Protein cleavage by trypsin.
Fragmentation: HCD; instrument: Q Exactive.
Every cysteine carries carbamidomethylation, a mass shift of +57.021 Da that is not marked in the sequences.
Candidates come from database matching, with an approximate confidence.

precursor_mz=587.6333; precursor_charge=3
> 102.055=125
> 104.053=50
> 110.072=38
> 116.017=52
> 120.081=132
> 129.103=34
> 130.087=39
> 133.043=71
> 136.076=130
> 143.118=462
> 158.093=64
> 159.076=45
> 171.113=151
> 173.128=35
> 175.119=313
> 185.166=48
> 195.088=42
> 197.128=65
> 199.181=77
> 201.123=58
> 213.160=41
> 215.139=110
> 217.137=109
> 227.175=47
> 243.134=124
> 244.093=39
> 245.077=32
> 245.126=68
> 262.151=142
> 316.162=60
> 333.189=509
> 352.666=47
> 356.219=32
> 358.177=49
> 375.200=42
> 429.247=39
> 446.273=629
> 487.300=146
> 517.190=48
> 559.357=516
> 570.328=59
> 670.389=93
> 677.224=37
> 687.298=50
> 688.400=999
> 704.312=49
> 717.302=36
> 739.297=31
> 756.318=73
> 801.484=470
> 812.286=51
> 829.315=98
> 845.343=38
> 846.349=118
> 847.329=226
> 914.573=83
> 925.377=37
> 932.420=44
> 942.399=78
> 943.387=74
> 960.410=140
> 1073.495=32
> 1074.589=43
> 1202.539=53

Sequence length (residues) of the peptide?
16 residues in total.

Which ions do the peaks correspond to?
175.12 is y1 +R, 262.15 is y2 +S, 333.19 is y3 +A, 446.27 is y4 +L, 559.36 is y5 +I, 688.40 is y6 +E, 801.48 is y7 +I, 914.57 is y8 +L, 171.11 is b2 +GI, 687.30 is b7, 847.33 is b8 +C, 960.41 is b9 +L, 1073.50 is b10 +I, 1202.54 is b11 +E, 158.09 is y1-NH3, 245.13 is y2-NH3, 316.16 is y3-NH3, 429.25 is y4-NH3, 670.39 is y6-H2O, 829.32 is b8-H2O, 942.40 is b9-H2O, 943.39 is b9-NH3, 143.12 is a2, 932.42 is a9, 159.08 is internal GT, 199.18 is internal LI-CO, 215.14 is internal IE-CO, 227.18 is internal LI, 243.13 is internal IE, 244.09 is internal EN, 245.08 is internal DE, 356.22 is internal LIE, 102.06 is immonium E, 133.04 is immonium C(cam)

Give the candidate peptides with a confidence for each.
* GIGTDENCLIEILASR (confidence 99%)

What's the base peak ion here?
The ion at m/z 688.400 is y6, corresponding to the last 6 residues (EILASR), charge 1+.

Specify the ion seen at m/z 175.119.
At m/z 175.119: y1, corresponding to the last residue (R), charge 1+.

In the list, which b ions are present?
b2, b7, b8, b9, b10 and b11.

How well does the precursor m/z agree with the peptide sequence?
The theoretical value, m/z 587.6331, yields a relative error of +0.4 ppm.